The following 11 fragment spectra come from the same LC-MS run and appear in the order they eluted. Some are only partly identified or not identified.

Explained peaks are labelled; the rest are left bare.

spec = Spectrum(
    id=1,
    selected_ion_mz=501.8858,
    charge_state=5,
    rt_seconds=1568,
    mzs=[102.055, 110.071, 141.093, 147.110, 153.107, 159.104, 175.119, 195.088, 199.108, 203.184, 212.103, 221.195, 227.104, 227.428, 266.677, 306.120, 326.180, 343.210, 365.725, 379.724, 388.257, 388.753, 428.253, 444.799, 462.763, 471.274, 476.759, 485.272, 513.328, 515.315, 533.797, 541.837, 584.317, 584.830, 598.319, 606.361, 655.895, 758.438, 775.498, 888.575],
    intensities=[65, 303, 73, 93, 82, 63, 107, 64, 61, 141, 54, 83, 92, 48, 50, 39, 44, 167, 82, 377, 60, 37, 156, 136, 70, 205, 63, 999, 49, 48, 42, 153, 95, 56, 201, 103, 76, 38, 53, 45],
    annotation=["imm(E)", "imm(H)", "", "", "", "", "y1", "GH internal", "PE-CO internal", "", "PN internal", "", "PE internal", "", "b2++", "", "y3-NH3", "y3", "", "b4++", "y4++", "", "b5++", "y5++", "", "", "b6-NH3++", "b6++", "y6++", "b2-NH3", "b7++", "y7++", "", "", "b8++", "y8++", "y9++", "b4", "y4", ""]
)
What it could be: {"(+304.21)-ARPEPNPEVEGHLK(+304.21)PAR": "75%"}
Measured neutral mass: 2504.393 Da

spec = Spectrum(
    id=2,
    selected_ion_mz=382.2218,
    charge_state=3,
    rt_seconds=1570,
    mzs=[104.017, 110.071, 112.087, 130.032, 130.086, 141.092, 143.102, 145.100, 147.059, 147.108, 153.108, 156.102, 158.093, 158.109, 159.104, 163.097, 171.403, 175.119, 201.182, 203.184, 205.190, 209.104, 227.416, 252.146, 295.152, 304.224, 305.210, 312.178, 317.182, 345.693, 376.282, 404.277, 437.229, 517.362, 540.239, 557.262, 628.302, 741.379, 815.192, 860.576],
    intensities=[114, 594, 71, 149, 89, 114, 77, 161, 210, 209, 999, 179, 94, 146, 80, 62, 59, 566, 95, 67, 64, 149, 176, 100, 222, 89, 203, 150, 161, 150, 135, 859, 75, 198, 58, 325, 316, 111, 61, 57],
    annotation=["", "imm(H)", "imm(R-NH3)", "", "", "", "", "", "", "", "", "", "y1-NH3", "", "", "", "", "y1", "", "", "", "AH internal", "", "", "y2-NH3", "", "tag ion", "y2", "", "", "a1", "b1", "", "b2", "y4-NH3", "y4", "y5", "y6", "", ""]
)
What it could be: {"(+304.21)-VLAC(+71.04)AHR": "65%"}
Measured neutral mass: 1143.644 Da

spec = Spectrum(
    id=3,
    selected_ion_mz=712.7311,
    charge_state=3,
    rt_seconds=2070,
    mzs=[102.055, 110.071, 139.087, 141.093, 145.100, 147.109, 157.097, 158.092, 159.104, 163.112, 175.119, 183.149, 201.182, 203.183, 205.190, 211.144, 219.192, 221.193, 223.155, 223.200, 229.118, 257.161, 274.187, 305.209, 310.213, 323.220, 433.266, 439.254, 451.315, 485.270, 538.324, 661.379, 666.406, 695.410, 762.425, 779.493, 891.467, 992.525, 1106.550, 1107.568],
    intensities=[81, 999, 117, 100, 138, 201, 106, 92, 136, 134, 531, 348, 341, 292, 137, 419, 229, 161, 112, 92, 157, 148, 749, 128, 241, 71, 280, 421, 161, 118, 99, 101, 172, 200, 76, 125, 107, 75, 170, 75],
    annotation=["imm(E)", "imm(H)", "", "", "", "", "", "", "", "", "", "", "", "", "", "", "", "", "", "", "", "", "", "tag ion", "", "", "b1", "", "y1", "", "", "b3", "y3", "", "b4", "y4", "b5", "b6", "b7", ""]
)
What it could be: {"(+304.21)-QLDTETNLHLNTK(+304.21) isolated at M+1": "90%", "(+304.21)-QLDTETN(+0.98)LHLNTK(+304.21)": "5%"}
Deamidation and a 13C precursor both add about 1 Da.
Mods: an iTRAQ 8-plex tag on the N-terminus and an iTRAQ 8-plex tag on K13
Theoretical neutral mass: 2134.1844 Da
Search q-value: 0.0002
Measured neutral mass: 2135.171 Da (M+1 peak)

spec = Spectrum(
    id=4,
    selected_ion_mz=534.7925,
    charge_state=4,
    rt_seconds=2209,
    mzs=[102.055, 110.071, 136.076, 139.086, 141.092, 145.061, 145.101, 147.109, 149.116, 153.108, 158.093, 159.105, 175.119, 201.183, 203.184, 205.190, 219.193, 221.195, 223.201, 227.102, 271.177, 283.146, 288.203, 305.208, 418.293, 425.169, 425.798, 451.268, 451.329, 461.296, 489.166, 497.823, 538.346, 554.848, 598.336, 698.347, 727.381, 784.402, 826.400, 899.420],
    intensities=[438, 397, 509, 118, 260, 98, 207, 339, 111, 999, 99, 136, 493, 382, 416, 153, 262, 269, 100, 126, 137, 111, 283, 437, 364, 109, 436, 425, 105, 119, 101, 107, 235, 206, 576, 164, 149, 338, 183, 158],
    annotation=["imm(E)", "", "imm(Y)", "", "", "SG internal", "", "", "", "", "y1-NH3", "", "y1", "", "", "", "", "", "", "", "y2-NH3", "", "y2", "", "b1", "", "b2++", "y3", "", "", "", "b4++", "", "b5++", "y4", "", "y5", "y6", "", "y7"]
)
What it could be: {"(+304.21)-IK(+304.21)SGNEN(+0.98)GEFYLR": "90%"}
Mods: an iTRAQ 8-plex tag on the N-terminus, an iTRAQ 8-plex tag on K2 and deamidation on N7
Theoretical neutral mass: 2135.1472 Da
Precursor error: -3.0 ppm
Measured neutral mass: 2135.141 Da

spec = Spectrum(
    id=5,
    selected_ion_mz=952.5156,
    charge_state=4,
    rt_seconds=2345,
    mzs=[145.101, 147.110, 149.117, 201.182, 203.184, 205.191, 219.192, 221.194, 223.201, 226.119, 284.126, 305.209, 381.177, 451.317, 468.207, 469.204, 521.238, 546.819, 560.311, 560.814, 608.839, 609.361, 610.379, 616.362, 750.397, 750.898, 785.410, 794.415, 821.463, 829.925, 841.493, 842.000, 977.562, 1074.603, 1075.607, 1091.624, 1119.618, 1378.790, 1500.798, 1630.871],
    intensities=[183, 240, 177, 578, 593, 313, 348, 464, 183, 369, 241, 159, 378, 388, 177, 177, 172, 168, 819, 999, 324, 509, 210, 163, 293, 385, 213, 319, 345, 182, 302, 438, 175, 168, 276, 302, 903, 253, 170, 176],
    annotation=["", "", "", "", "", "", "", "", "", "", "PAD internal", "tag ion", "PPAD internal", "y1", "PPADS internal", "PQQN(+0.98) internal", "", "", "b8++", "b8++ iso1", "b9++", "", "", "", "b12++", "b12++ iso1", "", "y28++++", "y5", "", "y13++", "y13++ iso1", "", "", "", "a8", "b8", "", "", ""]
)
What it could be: {"(+304.21)-TARPFGANPPADSAPQQN(+0.98)GQPLRPLVPDASK(+304.21)": "40%"}
Measured neutral mass: 3806.033 Da

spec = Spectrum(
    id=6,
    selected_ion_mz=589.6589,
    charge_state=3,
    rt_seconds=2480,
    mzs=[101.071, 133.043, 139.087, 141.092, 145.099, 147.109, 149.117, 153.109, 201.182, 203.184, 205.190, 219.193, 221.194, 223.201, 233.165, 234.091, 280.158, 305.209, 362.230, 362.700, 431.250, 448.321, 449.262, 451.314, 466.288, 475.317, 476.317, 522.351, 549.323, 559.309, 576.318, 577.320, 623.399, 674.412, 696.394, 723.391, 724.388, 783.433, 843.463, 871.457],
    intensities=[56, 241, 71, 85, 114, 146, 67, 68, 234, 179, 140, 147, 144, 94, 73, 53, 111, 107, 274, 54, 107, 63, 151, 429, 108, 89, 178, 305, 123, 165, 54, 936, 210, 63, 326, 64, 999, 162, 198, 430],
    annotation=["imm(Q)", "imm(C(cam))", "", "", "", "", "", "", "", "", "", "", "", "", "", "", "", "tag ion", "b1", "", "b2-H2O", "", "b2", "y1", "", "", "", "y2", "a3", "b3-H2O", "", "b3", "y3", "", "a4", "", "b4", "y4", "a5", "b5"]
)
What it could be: {"(+304.21)-GSQFFIC(+57.02)TAK(+304.21)": "99%"}
Mods: an iTRAQ 8-plex tag on the N-terminus, carbamidomethylation on C7 and an iTRAQ 8-plex tag on K10
Theoretical neutral mass: 1765.9647 Da
Precursor error: -5.5 ppm
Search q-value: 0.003
Measured neutral mass: 1765.955 Da
Specificity: one end was not made by the enzyme

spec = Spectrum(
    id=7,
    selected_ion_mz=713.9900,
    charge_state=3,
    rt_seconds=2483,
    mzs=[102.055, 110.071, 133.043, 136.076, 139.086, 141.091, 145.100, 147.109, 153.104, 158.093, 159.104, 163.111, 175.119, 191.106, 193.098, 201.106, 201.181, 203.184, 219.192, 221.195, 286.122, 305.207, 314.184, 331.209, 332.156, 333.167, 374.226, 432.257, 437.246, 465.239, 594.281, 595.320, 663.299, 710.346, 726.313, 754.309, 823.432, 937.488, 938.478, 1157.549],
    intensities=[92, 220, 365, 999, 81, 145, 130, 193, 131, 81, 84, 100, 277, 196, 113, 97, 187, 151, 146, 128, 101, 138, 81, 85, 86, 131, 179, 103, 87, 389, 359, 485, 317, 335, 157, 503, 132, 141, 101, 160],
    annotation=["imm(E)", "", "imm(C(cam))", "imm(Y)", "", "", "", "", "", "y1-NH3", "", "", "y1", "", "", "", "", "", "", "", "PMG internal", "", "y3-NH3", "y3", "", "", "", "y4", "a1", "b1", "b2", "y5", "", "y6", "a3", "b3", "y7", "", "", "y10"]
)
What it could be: {"(+304.21)-C(+57.02)EC(+57.02)PMGYNLDYTGVR isolated at M+1": "99%"}
Mods: an iTRAQ 8-plex tag on the N-terminus, carbamidomethylation on C1 and carbamidomethylation on C3
Theoretical neutral mass: 2137.9538 Da
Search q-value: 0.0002
Protein: Fibrillin-2 (FBN2, A0A452EG89)
Measured neutral mass: 2138.948 Da (M+1 peak)

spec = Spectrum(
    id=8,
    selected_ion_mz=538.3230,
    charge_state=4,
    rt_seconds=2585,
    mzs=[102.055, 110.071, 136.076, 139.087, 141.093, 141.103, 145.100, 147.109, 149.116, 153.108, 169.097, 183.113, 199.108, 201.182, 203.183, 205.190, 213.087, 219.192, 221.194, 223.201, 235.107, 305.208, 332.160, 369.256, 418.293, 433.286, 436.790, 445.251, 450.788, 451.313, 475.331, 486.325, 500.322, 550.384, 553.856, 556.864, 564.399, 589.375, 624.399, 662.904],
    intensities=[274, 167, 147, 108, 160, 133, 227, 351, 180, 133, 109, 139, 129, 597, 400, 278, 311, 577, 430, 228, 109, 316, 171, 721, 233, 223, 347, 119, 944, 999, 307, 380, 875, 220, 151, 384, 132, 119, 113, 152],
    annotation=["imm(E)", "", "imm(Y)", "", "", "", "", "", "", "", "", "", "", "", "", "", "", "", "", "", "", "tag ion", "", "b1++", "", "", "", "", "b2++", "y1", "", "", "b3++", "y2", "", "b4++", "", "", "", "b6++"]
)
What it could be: {"(+304.21)-K(+304.21)YVLPN(+0.98)FEVK(+304.21)": "85%"}
Mods: an iTRAQ 8-plex tag on the N-terminus, an iTRAQ 8-plex tag on K1, deamidation on N6 and an iTRAQ 8-plex tag on K10
Theoretical neutral mass: 2149.2915 Da
Precursor error: -13.3 ppm
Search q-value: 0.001
Protein: Uncharacterized protein (LOC102189753, A0A452FKE5)
Measured neutral mass: 2149.263 Da

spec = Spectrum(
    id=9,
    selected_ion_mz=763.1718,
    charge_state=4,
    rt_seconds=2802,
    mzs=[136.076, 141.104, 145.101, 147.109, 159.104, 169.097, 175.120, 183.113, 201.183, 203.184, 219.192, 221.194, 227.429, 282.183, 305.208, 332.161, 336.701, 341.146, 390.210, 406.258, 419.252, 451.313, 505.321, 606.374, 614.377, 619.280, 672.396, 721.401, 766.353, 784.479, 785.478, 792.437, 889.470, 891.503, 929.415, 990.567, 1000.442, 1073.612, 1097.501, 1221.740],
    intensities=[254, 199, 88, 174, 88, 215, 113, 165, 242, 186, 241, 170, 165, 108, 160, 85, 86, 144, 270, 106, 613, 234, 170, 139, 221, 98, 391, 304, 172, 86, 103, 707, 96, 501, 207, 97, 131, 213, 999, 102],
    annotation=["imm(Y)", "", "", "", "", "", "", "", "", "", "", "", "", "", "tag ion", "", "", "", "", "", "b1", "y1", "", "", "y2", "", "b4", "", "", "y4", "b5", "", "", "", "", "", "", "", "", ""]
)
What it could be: {"(+304.21)-NPVGIAAGFDK(+304.21)DGEAVDGLYK(+304.21) isolated at M+1": "90%"}
Mods: an iTRAQ 8-plex tag on the N-terminus, an iTRAQ 8-plex tag on K11 and an iTRAQ 8-plex tag on K21
Theoretical neutral mass: 3047.6696 Da
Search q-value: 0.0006
Measured neutral mass: 3048.658 Da (M+1 peak)

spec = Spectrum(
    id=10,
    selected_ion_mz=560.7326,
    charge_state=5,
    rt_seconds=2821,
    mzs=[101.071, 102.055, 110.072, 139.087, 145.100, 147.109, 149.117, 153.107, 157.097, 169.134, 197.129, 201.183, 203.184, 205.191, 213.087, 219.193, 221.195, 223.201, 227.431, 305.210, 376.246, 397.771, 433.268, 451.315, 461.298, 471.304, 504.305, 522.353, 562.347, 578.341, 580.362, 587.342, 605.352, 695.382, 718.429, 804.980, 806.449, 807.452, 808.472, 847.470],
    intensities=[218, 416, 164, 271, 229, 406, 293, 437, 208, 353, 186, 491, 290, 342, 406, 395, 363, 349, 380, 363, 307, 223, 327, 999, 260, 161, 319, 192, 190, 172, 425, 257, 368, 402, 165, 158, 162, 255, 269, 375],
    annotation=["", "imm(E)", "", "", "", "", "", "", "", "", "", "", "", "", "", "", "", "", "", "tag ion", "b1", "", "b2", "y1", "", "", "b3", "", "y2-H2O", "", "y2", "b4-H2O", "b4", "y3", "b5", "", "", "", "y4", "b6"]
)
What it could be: {"(+304.21)-AGATLEIK(+304.21)DTVSPVLDEK(+304.21) isolated at M+1": "99%"}
Mods: an iTRAQ 8-plex tag on the N-terminus, an iTRAQ 8-plex tag on K8 and an iTRAQ 8-plex tag on K18
Theoretical neutral mass: 2797.6205 Da
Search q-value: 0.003
Protein: Microtubule associated protein 1B (MAP1B, A0A452EI94)
Measured neutral mass: 2798.627 Da (M+1 peak)

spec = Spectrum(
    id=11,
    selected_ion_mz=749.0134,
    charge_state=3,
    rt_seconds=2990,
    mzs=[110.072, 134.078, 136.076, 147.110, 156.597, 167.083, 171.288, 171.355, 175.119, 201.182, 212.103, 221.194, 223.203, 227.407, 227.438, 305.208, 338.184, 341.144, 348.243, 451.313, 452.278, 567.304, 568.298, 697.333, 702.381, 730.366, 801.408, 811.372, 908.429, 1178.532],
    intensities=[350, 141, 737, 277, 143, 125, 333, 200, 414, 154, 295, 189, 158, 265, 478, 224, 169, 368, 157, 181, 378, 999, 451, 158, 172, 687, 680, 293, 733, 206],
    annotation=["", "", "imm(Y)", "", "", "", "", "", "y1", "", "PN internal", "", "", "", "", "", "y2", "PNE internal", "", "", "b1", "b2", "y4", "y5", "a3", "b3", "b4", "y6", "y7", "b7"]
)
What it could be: {"(+304.21)-FDYAFDDSAPNEMVYR isolated at M+1": "99%"}
Mods: an iTRAQ 8-plex tag on the N-terminus
Theoretical neutral mass: 2243.0148 Da
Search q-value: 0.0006
Measured neutral mass: 2244.018 Da (M+1 peak)

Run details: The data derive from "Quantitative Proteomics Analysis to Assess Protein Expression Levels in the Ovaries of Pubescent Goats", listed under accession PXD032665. This one is from Capra hircus. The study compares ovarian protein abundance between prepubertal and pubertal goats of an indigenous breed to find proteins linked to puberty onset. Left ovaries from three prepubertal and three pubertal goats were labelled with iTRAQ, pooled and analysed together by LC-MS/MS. Digestion: trypsin. Measurements were performed with Q Exactive HF as the instrument.